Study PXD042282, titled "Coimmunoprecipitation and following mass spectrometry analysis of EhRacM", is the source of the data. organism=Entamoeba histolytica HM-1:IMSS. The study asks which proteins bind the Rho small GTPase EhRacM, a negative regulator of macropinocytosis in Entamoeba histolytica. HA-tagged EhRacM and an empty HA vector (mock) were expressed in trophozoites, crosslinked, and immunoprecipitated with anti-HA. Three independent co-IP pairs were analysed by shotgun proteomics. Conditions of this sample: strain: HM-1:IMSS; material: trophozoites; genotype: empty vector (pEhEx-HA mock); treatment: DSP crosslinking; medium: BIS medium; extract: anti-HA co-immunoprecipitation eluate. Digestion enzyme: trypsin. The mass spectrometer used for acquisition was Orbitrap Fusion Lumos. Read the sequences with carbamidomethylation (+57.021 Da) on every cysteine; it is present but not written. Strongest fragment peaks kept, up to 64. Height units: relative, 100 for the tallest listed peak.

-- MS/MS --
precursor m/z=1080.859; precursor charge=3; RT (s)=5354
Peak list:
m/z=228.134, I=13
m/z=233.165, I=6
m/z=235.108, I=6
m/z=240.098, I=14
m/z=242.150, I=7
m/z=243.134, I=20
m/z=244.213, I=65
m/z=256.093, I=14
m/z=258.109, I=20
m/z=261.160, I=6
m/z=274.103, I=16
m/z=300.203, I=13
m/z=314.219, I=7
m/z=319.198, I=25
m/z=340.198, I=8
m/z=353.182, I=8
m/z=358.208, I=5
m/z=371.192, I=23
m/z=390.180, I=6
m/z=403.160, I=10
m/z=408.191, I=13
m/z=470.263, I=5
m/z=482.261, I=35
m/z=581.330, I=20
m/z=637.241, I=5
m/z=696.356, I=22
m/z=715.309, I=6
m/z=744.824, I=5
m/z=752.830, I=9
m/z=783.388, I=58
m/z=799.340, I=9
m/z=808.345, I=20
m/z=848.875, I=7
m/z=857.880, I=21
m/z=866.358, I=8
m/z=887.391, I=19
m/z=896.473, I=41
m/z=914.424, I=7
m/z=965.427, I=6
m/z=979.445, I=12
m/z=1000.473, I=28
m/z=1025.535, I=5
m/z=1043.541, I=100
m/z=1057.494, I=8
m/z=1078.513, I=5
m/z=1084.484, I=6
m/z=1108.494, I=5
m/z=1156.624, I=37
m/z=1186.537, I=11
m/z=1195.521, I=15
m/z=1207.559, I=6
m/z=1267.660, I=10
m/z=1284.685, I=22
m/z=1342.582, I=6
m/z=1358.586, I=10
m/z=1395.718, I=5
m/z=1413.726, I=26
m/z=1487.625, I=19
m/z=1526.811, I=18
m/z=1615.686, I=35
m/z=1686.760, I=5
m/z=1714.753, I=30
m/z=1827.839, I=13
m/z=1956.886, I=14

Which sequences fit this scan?
DASFSEIHIGEGDEQVLEQIFLSDVYTAK, probability 99%

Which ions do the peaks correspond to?
319.198 = y3+ | 482.261 = y4+ | 581.330 = y5+ | 696.356 = y6+ | 783.388 = y7+ | 896.473 = y8+ | 1043.541 = y9+ | 1156.624 = y10+ | 1284.685 = y11+ | 1413.726 = y12+ | 1526.811 = y13+ | 274.103 = b3+ | 637.241 = b6+ | 887.391 = b8+ | 1000.473 = b9+ | 1057.494 = b10+ | 1186.537 = b11+ | 1358.586 = b13+ | 1487.625 = b14+ | 1615.686 = b15+ | 808.345 = b15++ | 1714.753 = b16+ | 857.880 = b16++ | 1827.839 = b17+ | 914.424 = b17++ | 1956.886 = b18+ | 1025.535 = y9-H2O+ | 1267.660 = y11-NH3+ | 1395.718 = y12-H2O+ | 256.093 = b3-H2O+ | 403.160 = b4-H2O+ | 799.340 = b15-H2O++ | 848.875 = b16-H2O++ | 1686.760 = a16+ | 228.134 = int QV | 233.165 = int IF-CO | 235.108 = int SF | 240.098 = int EQ-H2O | 242.150 = int QI | 243.134 = int EI | 258.109 = int EQ | 261.160 = int IF | 353.182 = int LEQ-H2O | 371.192 = int LEQ | 470.263 = int EQVL

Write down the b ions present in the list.
b3, b6, b8, b9, b10, b11, b13, b14, b15, b16, b17 and b18.

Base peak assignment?
The peak at m/z 1043.541 belongs to y9+, i.e. the last 9 residues (FLSDVYTAK), charge 1+.